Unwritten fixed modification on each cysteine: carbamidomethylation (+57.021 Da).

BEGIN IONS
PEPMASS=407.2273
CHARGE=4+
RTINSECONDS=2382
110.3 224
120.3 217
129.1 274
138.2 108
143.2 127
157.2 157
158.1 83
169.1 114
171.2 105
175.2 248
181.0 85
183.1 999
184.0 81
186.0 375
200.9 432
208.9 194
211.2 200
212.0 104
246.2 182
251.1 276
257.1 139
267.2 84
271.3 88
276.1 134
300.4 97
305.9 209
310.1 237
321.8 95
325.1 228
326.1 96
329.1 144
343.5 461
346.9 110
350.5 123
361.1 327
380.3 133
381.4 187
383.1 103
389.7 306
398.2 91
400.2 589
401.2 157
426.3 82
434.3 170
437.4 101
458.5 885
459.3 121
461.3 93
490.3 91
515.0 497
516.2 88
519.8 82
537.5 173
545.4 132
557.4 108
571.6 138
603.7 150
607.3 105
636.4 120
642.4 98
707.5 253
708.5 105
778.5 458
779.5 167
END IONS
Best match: EVANAILHAAVHPQR - very strong, 99%
Modifications: none
Elemental formula: C71H116N24O20
Calculated mass: 1624.8798 Da
Intensity explained: 37%
Bond coverage: 9 of 14
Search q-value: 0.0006
Peaks accounted for: 157.2 -> y1-18; 175.2 -> y1; 200.9 -> y3^2; 211.2 -> b2-18; 389.7 -> y7^2; 400.2 -> y3; 401.2 -> y3 isotope; 458.5 -> y8^2; 515.0 -> y9^2; 545.4 -> b11^2; 571.6 -> y10^2; 636.4 -> y5; 707.5 -> y6; 708.5 -> y6 isotope; 778.5 -> y7; 779.5 -> y7 isotope

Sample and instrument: Organism of origin: Methylorubrum extorquens PA1. Experimental condition: strain: PA1; material: bacterial cells; setting: in planta (Arabidopsis thaliana phyllosphere). Protein cleavage by trypsin. Instrument: Orbitrap Fusion, HCD. Fragments were measured at unit resolution, so match them within 0.5 m/z.